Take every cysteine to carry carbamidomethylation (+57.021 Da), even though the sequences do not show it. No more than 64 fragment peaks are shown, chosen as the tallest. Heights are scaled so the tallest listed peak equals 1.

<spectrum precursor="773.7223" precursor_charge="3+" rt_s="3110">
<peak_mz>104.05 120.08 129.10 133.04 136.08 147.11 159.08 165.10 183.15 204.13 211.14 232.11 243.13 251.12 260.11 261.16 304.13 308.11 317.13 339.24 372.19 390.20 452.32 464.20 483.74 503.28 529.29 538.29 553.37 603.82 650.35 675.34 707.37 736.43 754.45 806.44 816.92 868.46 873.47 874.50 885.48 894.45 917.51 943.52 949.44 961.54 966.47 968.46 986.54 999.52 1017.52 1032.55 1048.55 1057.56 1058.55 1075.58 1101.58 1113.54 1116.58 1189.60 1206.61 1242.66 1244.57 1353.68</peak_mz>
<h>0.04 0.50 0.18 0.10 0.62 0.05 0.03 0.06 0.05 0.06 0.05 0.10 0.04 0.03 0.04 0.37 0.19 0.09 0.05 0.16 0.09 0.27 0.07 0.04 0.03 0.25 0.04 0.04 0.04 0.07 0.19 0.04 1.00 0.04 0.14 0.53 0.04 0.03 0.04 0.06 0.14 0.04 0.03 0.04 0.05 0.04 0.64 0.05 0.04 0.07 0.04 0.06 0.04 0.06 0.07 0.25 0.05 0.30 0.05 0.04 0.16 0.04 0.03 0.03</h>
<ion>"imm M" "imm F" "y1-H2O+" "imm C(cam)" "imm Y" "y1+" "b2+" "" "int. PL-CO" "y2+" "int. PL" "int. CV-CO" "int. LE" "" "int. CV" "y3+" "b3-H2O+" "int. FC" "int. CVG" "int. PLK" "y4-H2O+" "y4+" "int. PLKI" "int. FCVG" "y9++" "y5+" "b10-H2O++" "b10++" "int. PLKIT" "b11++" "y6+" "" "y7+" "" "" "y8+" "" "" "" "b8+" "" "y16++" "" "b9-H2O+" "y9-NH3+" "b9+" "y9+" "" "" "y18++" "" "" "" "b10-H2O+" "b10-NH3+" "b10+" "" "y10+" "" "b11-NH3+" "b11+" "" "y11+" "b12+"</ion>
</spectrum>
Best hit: ASYPLKITSNMFCVGFLEGGK (0.99)
Mods: only the fixed ones; Elemental formula: C105H163N25O30S2; Precursor error: +0.5 ppm; Matched intensity: 88%; Precursor neutral mass: 2318.145 Da

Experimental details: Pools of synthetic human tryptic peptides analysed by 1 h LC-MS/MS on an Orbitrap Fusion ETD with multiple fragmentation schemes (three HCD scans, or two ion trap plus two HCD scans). The sample: run type: standard. Acquired with HCD fragmentation. Material: synthetic peptides.